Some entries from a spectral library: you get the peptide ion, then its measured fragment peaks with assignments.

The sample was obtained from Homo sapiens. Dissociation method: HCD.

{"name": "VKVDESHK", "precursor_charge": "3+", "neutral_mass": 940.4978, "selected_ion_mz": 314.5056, "mzs": [70.07, 72.08, 74.06, 84.05, 84.08, 86.10, 88.04, 89.07, 101.11, 102.06, 110.07, 112.09, 129.10, 130.09, 147.11, 156.08, 169.10, 175.12, 183.15, 186.11, 215.10, 225.10, 228.17, 241.62, 263.18, 266.16, 269.12, 275.81, 281.48, 284.17, 288.20, 295.79, 302.49, 305.18, 305.68, 306.70, 308.14, 308.50, 308.83, 343.20, 348.67, 353.19, 357.67, 370.71, 371.20, 384.24, 387.27, 404.21, 412.72, 413.21, 421.72, 426.22, 434.74, 442.27, 455.31, 469.17, 482.23, 483.31, 500.24, 586.25, 597.26, 615.27, 696.33, 714.34], "intensities": [7, 100, 2, 5, 40, 8, 1, 1, 4, 4, 11, 2, 63, 8, 12, 2, 2, 5, 4, 4, 4, 3, 3, 6, 1, 2, 1, 2, 1, 4, 1, 1, 2, 4, 3, 3, 2, 1, 2, 2, 2, 2, 10, 5, 6, 3, 2, 2, 10, 9, 22, 4, 2, 1, 3, 2, 3, 4, 5, 1, 4, 20, 4, 9], "ann": ["", "V immonium", "y1++", "E-H2O immonium", "K-NH3 immonium", "", "D immonium", "", "K immonium", "E immonium", "H immonium", "", "y1-H2O+", "y1-NH3+", "y1+", "", "", "", "", "y3++", "int. VD", "int. SH", "b2+", "y4-H2O++", "", "y2-H2O+", "", "", "y7+++", "y2+", "", "", "", "", "", "", "y5++", "precursor-H2O+++", "precursor-NH3+++", "int. KVD", "y6-H2O++", "y3-H2O+", "y6++", "", "y3+", "", "", "", "y7-H2O++", "y7-NH3++", "y7++", "", "", "b4+", "", "int. DESH", "y4-H2O+", "", "y4+", "", "y5-H2O+", "y5+", "y6-H2O+", "y6+"]}
Reliability: 99%

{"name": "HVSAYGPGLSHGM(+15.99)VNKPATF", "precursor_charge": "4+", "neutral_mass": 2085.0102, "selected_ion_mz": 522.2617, "mzs": [147.11, 155.08, 159.08, 166.09, 169.10, 173.13, 175.12, 183.11, 186.12, 201.12, 209.14, 214.12, 237.13, 254.15, 267.14, 276.13, 287.13, 306.16, 324.17, 331.20, 353.18, 376.19, 377.19, 395.20, 417.21, 434.77, 435.22, 459.26, 469.92, 485.25, 491.25, 513.31, 514.27, 515.26, 530.27, 558.27, 563.25, 572.34, 587.29, 589.28, 597.28, 602.79, 603.30, 615.29, 628.34, 645.82, 653.83, 655.85, 659.42, 676.34, 677.36, 685.42, 687.84, 704.37, 736.37, 758.47, 764.88, 766.33, 772.46, 789.43, 832.44, 843.49, 944.54, 980.49], "intensities": [14, 16, 11, 18, 8, 41, 12, 22, 21, 45, 21, 8, 35, 20, 12, 9, 13, 12, 10, 30, 10, 11, 29, 100, 9, 12, 20, 39, 12, 8, 72, 12, 46, 15, 14, 27, 13, 39, 14, 17, 9, 14, 13, 59, 10, 9, 8, 14, 19, 17, 11, 17, 55, 11, 36, 21, 18, 8, 38, 13, 31, 88, 30, 10], "ann": ["", "int. GP", "int. SA", "y1+", "int. PA", "int. LS-CO", "", "int. LS-H2O", "int. VN-CO", "int. LS", "a2+", "int. VN", "b2+", "", "y2+", "", "", "b3-H2O+", "b3+", "", "", "", "b4-H2O+", "b4+", "y4-H2O+", "", "y4+", "", "", "b10++", "y14+++", "", "", "", "a5+", "b5+", "", "", "a6+", "", "b6-H2O+", "y11++", "", "b6+", "", "", "", "y13-CH4SO++", "", "", "y6+", "", "y13++", "y14-CH4SO++", "y14++", "", "y15++", "", "", "", "", "", "", "y9+"]}
Reliability: 99%

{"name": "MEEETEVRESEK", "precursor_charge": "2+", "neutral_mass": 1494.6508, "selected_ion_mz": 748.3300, "mzs": [104.05, 129.10, 130.09, 146.09, 147.11, 175.12, 188.07, 233.10, 240.10, 257.12, 259.09, 261.09, 272.17, 312.18, 339.17, 363.19, 390.13, 503.22, 519.18, 553.77, 601.31, 609.28, 611.29, 618.29, 646.81, 648.33, 673.80, 682.81, 684.35, 711.82, 712.33, 726.66, 727.00, 727.33, 729.38, 730.32, 730.81, 733.35, 738.37, 739.32, 741.33, 756.34, 876.45, 879.46, 880.47, 881.46, 977.49, 992.50, 1004.43, 1008.51, 1009.52, 1106.54, 1107.52, 1133.47, 1137.56, 1138.57, 1139.55, 1217.57, 1218.54, 1235.58, 1237.63, 1349.56, 1364.61, 1367.56], "intensities": [28, 44, 21, 5, 49, 23, 12, 41, 16, 12, 18, 57, 6, 5, 12, 13, 28, 5, 16, 11, 5, 13, 14, 63, 12, 24, 10, 37, 13, 5, 6, 83, 100, 44, 12, 37, 16, 5, 76, 52, 25, 13, 21, 9, 22, 15, 40, 10, 10, 12, 14, 32, 13, 10, 5, 19, 6, 6, 6, 51, 18, 34, 10, 6], "ann": ["M immonium", "y1-H2O+", "y1-NH3+", "", "y1+", "", "", "a2+", "", "", "int. EE", "b2+", "", "", "", "y3+", "b3+", "", "b4+", "y9++", "", "y10-H2O++", "", "y10++", "", "y5+", "y11-H2O++", "y11++", "", "", "", "", "", "", "y6-H2O+", "", "", "", "", "precursor-H2O++", "", "", "y7+", "", "", "", "y8+", "", "b8+", "", "", "y9+", "", "b9+", "", "", "", "y10-H2O+", "y10-NH3+", "y10+", "", "b11+", "y11+", ""]}
Reliability: 90%